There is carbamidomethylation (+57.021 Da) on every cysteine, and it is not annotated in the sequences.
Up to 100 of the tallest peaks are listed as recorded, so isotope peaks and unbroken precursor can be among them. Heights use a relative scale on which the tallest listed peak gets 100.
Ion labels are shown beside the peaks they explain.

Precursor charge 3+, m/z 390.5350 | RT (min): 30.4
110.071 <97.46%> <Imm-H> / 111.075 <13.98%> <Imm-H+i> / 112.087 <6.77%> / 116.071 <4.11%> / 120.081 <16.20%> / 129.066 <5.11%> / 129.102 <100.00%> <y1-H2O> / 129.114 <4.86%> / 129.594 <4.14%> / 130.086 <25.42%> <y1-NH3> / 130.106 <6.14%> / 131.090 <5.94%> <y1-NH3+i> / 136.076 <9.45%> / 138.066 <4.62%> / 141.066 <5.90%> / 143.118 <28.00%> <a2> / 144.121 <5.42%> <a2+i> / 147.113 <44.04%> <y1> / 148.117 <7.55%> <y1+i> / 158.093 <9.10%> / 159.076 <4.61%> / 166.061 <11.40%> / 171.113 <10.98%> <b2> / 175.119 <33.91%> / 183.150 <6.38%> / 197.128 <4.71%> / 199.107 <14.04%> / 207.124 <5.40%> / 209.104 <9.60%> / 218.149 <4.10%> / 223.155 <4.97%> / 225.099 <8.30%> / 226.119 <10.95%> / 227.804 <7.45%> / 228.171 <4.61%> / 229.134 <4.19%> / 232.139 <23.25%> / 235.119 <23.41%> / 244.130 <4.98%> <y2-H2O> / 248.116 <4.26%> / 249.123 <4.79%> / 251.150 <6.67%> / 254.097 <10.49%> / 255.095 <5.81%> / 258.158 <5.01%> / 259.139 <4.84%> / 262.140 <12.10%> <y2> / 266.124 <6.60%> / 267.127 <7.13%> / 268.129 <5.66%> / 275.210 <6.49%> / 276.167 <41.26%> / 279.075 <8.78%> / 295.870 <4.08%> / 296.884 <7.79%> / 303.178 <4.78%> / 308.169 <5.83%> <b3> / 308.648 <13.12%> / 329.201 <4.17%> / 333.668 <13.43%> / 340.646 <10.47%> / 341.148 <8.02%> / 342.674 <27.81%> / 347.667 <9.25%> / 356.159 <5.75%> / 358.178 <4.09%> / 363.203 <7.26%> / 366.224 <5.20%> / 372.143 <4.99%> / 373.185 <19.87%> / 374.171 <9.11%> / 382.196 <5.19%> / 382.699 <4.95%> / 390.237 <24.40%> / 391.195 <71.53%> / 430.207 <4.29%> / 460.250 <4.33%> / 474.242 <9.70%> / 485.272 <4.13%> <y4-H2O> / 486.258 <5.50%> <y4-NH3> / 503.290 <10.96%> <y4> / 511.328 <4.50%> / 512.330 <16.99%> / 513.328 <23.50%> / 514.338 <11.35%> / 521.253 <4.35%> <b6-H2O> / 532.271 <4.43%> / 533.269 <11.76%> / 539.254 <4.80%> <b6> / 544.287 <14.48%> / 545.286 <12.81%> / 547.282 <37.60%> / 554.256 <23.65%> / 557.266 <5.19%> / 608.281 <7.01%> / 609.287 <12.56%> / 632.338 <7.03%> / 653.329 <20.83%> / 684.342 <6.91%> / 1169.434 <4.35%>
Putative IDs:
#1 VAHSGSQQIDK (0.99)
PTMs: none | Chemical formula: C48H80N16O18 | Monoisotopic mass: 1168.5836 Da | Error: -0.4 ppm | Cleavages seen: 6 of 10 | Protein match: SCY1-like protein 2 (Scyl2, Q8CFE4)

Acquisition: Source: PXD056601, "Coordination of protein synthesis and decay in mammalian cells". Species sampled: Mus musculus. Digestion was done with trypsin. Setup: Orbitrap Exploris 480, HCD.